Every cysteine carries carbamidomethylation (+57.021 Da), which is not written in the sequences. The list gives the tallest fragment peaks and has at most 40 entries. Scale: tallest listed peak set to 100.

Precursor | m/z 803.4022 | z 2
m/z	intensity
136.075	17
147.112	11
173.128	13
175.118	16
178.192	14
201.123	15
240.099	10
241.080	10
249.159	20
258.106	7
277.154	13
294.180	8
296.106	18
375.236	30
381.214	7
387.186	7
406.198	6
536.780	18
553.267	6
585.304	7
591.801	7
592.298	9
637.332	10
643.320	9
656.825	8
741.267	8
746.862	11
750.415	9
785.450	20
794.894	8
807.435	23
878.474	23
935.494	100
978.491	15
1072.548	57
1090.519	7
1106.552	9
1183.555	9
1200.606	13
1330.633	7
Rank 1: LYQ(deam)QHGAGLFDVTR (0.98)
Modifications: deamidation on Q3
Elemental formula: C72H108N20O22
Explained intensity: 72%
Cleavages seen: 12 of 13
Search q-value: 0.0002
Taxon: Homo sapiens
Observed mass: 1604.790 Da
Labelled peaks:
136.075	17	imm Y
147.112	11	n/a
173.128	13	internal-VT-CO
175.118	16	y1+
178.192	14	n/a
201.123	15	internal-VT
240.099	10	n/a
241.080	10	n/a
249.159	20	a2+
258.106	7	internal-Q(deam)Q
277.154	13	b2+
294.180	8	n/a
296.106	18	n/a
375.236	30	y3+
381.214	7	n/a
387.186	7	n/a
406.198	6	b3+
536.780	18	y10++
553.267	6	n/a
585.304	7	n/a
591.801	7	y11-H2O++
592.298	9	y11-NH3++
637.332	10	y5+
643.320	9	n/a
656.825	8	b12-H2O++
741.267	8	n/a
746.862	11	y13++
750.415	9	y6+
785.450	20	n/a
794.894	8	parent-NH3++
807.435	23	y7+
878.474	23	y8+
935.494	100	y9+
978.491	15	n/a
1072.548	57	y10+
1090.519	7	n/a
1106.552	9	n/a
1183.555	9	n/a
1200.606	13	y11+
1330.633	7	b12+

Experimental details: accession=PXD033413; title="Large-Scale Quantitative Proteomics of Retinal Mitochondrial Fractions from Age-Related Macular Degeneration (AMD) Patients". Sample organism: Homo sapiens. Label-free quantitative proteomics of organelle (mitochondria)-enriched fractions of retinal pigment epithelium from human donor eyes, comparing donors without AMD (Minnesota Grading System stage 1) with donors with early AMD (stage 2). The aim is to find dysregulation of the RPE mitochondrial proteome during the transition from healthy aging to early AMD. Protein digestion was performed with trypsin. Instrument: Orbitrap Fusion Lumos.